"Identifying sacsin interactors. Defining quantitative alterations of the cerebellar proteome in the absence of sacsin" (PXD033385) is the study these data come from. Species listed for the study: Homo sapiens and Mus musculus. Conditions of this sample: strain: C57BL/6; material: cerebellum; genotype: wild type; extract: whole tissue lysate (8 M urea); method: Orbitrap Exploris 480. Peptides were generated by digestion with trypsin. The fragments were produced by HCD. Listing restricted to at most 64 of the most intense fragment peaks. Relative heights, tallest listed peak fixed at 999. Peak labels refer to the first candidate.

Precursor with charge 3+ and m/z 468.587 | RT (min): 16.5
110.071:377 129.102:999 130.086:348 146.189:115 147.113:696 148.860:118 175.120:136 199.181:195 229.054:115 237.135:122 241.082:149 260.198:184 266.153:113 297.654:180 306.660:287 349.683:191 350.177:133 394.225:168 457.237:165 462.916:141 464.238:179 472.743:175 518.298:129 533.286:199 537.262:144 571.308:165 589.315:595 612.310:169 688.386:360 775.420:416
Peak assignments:
m/z 147.113: y1
m/z 260.198: y2
m/z 589.315: y5
m/z 688.386: y6
m/z 775.420: y7
m/z 472.743: b8²⁺
m/z 537.262: b9²⁺
m/z 129.102: y1-H2O
m/z 130.086: y1-NH3
m/z 571.308: y5-H2O
m/z 612.310: b5-NH3
m/z 306.660: b5-NH3²⁺
m/z 349.683: b6-H2O²⁺
m/z 350.177: b6-NH3²⁺
m/z 464.238: b8-NH3²⁺
m/z 462.916: precursor-NH3³⁺
Plausible peptides: {"KRESQSVEEALK": "secure"}
Explained intensity: 69%
Bonds covered: 7 of 11
Residues whose order the peaks leave open: K1-Q5